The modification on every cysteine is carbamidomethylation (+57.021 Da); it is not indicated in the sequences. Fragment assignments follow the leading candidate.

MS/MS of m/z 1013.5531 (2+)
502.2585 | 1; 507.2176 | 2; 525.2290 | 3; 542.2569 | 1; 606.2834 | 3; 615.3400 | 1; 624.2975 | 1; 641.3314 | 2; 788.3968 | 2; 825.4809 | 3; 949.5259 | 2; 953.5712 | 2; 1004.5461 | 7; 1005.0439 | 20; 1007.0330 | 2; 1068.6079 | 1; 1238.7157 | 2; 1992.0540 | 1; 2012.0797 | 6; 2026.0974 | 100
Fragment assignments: y4 (502.26), y5 (615.34), y7 (825.48), y8 (953.57), y9 (1068.61), y11 (1238.72), y17^2+ (949.53), b5 (542.26), b6 (641.33), b7 (788.40), b5-NH3 (525.23), b6-NH3 (624.30), prec-H2O^2+ (1004.55), prec-NH3^2+ (1005.04), prec (2026.10)
Hits:
1. QPSQTVFGIDKPLIETPR [high, 99%]
Molecular formula: C91H148N24O28
Monoisotopic mass: 2025.0895 Da
Mass error: +1.1 ppm
Bonds covered: 9 of 17
Organism: Caulobacter vibrioides

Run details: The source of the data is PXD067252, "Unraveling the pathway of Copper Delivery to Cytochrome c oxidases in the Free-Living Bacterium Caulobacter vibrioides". Source organism: Caulobacter vibrioides NA1000. The sample: strain: NA1000; material: whole cells. Proteins were digested with trypsin. What were the spectra measured on? timsTOF Pro.